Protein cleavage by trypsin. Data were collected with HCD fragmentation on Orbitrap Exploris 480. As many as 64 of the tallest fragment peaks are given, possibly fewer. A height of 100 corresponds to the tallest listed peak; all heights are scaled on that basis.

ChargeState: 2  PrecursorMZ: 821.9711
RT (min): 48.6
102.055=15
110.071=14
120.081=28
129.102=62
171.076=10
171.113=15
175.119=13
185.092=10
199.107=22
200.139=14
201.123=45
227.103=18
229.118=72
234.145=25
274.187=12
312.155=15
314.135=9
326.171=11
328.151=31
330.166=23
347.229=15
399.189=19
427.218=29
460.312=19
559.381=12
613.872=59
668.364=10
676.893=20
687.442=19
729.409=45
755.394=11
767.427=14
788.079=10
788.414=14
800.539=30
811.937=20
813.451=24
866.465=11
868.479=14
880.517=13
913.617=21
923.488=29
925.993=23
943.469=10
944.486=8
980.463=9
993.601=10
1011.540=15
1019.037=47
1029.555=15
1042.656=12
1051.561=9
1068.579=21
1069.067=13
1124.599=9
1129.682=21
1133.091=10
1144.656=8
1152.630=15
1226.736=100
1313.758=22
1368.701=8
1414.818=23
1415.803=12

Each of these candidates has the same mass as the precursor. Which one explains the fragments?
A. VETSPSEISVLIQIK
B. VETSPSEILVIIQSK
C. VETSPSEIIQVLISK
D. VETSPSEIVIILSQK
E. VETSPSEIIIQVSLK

(C)
Matched ions (b and y): 10 for A, 12 for B, 14 for C, 10 for D and 12 for E.

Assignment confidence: 99%
Peak annotations: y11+ = 1226.736; b2+ = 229.118; y1-H2O+ = 129.102; y11++ = 613.872; a2+ = 201.123; y2+ = 234.145; precursor-NH3++ = 813.451; b3+ = 330.166; y13+ = 1414.818; y12+ = 1313.758; y10+ = 1129.682; y8+ = 913.617; y4+ = 460.312; y6+ = 687.442; b4-H2O+ = 399.189; immonium E = 102.055; b3-H2O+ = 312.155; y3+ = 347.229; y9+ = 1042.656; y5+ = 559.381; internal PSEIIQ = 668.364; internal SP = 185.092; internal PSE = 314.135
Probably co-isolated: TPEVWDILEEVTKGHPVMLNR (3+, m/z 821.76): y1+ = 175.119; b2+ = 199.107; b3+ = 328.151; b4+ = 427.218; y6+ = 729.409; y7+ = 866.465; y8+ = 923.488; y10+ = 1152.630